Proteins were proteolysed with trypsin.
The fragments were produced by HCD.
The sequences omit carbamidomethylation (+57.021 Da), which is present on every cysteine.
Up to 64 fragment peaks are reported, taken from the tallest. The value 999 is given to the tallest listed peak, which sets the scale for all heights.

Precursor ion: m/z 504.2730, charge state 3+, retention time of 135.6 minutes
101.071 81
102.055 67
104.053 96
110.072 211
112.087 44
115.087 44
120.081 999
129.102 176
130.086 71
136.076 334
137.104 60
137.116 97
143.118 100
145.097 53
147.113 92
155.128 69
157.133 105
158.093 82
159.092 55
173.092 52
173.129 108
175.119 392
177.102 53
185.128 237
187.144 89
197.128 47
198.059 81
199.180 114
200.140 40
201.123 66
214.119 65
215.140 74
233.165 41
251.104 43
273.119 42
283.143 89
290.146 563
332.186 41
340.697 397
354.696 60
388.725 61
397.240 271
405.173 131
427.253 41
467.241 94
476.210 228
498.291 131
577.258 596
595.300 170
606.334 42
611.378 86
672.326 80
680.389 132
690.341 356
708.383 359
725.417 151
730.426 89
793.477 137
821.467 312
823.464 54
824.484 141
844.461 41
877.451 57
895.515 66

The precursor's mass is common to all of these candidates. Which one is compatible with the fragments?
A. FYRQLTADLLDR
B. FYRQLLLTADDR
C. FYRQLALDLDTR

Final answer: B, FYRQLLLTADDR. Ion types: b and y; matched: 6 for A, 11 for B and 5 for C.

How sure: 0.99
Interpreted peaks: Imm-F = 120.081 | y5 = 577.258 | y2 = 290.146 | y1 = 175.119 | b5 = 708.383 | y6 = 690.341 | Imm-Y = 136.076 | b6 = 821.467 | y4 = 476.210 | b4 = 595.300 | a6 = 793.477 | a5 = 680.389 | y3 = 405.173 | b3 = 467.241 | a2 = 283.143 | int LT-CO = 187.144 | y1-NH3 = 158.093 | Imm-Q = 101.071 | y6-H2O = 672.326 | int LT = 215.140 | b5++ = 354.696 | int TA-CO = 145.097 | int TA = 173.092 | int LT-H2O = 197.128 | Imm-R-NH3 = 112.087 | y2-NH3 = 273.119